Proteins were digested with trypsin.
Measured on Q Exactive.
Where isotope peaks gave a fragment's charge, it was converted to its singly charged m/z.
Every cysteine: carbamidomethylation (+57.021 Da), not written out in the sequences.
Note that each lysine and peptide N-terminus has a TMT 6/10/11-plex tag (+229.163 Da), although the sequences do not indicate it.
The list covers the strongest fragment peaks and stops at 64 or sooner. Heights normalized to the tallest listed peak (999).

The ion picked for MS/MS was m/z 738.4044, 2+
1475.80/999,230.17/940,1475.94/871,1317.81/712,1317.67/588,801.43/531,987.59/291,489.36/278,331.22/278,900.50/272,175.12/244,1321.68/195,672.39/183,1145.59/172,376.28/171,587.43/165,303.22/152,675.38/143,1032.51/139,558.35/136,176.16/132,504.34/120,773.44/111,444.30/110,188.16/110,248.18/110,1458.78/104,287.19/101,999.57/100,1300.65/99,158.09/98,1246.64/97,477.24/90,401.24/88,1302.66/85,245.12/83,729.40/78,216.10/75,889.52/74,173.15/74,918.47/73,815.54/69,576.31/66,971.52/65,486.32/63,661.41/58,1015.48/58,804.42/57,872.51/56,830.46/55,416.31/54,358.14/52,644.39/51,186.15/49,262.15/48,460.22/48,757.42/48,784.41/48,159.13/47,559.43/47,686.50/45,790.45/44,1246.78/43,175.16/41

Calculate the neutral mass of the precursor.
Neutral mass: 1474.794 Da; formula: (m/z − 1.00728) × 2.

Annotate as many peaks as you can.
[(175.12, "y1 +R"), (262.15, "y2 +S"), (477.24, "y4 +SQ"), (576.31, "y5 +V"), (675.38, "y6 +V"), (804.42, "y7 +E"), (918.47, "y8 +N"), (1032.51, "y9 +N"), (1145.59, "y10 +L"), (331.22, "b1 +T"), (444.30, "b2 +L"), (558.35, "b3 +N"), (672.39, "b4 +N"), (801.43, "b5 +E"), (900.50, "b6 +V"), (999.57, "b7 +V"), (158.09, "y1-17"), (245.12, "y2-17"), (460.22, "y4-17"), (1015.48, "y9-17"), (784.41, "b5-17"), (303.22, "a1"), (416.31, "a2"), (644.39, "a4"), (773.44, "a5"), (872.51, "a6"), (729.40, "p-18^2"), (1475.80, "p"), (358.14, "NNE internal"), (230.17, "tag ion")]

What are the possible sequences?
TLNNEVVSQSR, almost certain, 99%

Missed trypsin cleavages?
Missed sites: 0.

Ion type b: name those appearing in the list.
b1, b2, b3, b4, b5, b6 and b7.

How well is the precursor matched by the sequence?
The computed m/z is 738.4044; the error is therefore 0.0 ppm.

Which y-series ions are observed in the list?
y1, y2, y4, y5, y6, y7, y8, y9 and y10.